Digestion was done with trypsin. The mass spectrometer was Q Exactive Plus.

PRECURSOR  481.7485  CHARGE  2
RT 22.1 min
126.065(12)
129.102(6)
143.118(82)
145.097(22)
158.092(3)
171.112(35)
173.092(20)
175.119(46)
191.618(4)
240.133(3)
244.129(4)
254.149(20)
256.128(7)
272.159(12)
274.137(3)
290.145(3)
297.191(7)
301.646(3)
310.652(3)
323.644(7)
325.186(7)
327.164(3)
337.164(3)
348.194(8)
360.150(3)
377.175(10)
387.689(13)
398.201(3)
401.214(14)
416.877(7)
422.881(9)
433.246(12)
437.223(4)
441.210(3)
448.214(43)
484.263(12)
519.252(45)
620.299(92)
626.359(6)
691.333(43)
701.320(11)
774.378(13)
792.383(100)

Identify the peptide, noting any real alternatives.
AVTATAASDR, 0.99

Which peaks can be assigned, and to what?
143.118: a2+ | 145.097: internal TA-CO | 158.092: y1-NH3+ | 171.112: b2+ | 173.092: internal TA | 175.119: y1+ | 244.129: internal ATA | 254.149: b3-H2O+ | 256.128: internal TAT-H2O | 272.159: b3+ | 274.137: internal TAT | 290.145: y2+ | 301.646: y6-H2O++ | 310.652: y6++ | 325.186: b4-H2O+ | 337.164: y7-H2O++ | 360.150: y3-NH3+ | 377.175: y3+ | 387.689: y8-H2O++ | 437.223: y9-H2O++ | 448.214: y4+ | 519.252: y5+ | 620.299: y6+ | 691.333: y7+ | 774.378: y8-H2O+ | 792.383: y8+

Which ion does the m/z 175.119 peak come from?
It is y1+ at m/z 175.119: the last residue (R), charge 1+.

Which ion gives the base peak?
m/z 792.383 = y8+; the last 8 residues (TATAASDR), charge 1+.

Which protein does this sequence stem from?
Hepatoma-derived growth factor-related protein 2 (HDGFL2, Q7Z4V5), residues 130 to 139.

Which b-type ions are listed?
b2 and b3.